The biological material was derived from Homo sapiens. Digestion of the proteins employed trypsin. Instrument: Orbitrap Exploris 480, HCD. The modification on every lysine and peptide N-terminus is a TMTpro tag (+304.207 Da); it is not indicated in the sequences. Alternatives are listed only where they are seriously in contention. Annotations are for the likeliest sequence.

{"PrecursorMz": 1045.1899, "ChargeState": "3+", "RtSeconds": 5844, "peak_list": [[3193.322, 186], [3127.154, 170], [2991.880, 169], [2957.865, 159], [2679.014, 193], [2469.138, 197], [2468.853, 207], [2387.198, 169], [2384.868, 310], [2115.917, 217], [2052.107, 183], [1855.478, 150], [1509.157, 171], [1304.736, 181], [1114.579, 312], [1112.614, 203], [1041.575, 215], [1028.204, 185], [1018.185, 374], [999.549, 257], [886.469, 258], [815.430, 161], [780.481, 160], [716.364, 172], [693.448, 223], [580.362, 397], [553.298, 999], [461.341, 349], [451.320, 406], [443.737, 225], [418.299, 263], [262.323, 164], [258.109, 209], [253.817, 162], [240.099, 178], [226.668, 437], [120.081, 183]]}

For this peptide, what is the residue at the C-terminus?
That is lysine (K).

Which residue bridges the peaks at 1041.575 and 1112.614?
Peak-to-peak difference 71.039; matches alanine (A), residue mass 71.037.

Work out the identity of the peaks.
m/z 451.320: y1
m/z 580.362: y2
m/z 693.448: y3
m/z 780.481: y4
m/z 1041.575: y7
m/z 1112.614: y8
m/z 418.299: b1
m/z 553.298: b2
m/z 716.364: b3
m/z 815.430: b4
m/z 886.469: b5
m/z 999.549: b6
m/z 1114.579: b7
m/z 240.099: internal EQ-H2O
m/z 258.109: internal EQ
m/z 120.081: imm(F)

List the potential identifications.
LC(+31.99)YVALDFEQEMATAASSSSLEK (90%)

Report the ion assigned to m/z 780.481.
That's y4 at m/z 780.481, in other words the last 4 residues (SLEK), charge 1+.

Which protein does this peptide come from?
Actin, cytoplasmic 2 (ACTG1, P63261), residues 216 to 238 (other genes whose proteins hold it: 2).

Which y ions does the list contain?
y1, y2, y3, y4, y7 and y8.